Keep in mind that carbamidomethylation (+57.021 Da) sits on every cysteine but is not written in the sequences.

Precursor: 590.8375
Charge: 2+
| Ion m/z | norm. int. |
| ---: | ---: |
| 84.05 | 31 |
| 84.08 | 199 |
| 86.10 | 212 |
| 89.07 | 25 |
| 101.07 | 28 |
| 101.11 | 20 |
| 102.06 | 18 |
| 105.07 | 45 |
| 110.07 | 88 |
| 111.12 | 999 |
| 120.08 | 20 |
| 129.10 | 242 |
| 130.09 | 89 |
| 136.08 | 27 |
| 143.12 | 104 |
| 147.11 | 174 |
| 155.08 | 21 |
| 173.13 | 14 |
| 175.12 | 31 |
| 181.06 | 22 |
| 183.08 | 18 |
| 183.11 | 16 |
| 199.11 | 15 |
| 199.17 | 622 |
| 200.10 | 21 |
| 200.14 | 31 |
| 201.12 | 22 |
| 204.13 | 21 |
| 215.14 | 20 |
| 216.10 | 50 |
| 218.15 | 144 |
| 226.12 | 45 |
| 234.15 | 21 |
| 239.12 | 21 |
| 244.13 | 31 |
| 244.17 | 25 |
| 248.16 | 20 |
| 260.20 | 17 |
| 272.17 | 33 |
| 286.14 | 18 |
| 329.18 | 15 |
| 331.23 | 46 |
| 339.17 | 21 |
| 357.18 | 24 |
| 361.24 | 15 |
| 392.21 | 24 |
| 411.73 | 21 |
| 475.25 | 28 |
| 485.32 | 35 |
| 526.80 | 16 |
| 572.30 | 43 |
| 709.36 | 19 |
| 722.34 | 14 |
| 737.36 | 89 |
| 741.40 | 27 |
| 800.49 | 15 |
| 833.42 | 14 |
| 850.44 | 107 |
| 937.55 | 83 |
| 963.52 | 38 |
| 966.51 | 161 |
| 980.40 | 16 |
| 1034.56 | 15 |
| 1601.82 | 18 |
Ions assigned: y1 = 147.11, y2 = 218.15, y3 = 331.23, y7 = 800.49, y8 = 937.55, y9 2+ = 526.80, b2 = 244.13, b6 = 737.36, b7 = 850.44, b8 = 963.52, b9 = 1034.56, y1-H2O = 129.10, y1-NH3 = 130.09, y2-H2O = 200.14, y2-NH3 = 201.12, b2-H2O = 226.12, b7-NH3 = 833.42, a1 = 101.11, a6 = 709.36, ENI-H2O internal = 339.17, ENI internal = 357.18, Imm-E-H2O = 84.05, Imm-K-NH3 = 84.08, Imm-L/I = 86.10, Imm-E = 102.06, Imm-H = 110.07
Proposed sequence: KDHENIIIAK
Conf.: high
Alternatives: none in contention
Modified residues: none | Formula: C52H89N15O16 | Calculated monoisotopic mass: 1179.6612 Da | Mass error: -0.6 ppm | Bond coverage: 7 of 9 | Protein: Protein disulfide-isomerase (P4hb, P09103) | Position in protein: 417-426 | Taxon: Mus musculus | Cleavage: one end was not made by the enzyme | Stretches of unproven order: E4-I6

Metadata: Material from Mus musculus was analysed. The sample: strain: NOD; material: pancreatic islets. The peptides come from proteins digested with trypsin. The experiment used timsTOF as its mass spectrometer. Multiply charged fragments may be listed at their singly charged m/z, since the data were charge-deconvoluted.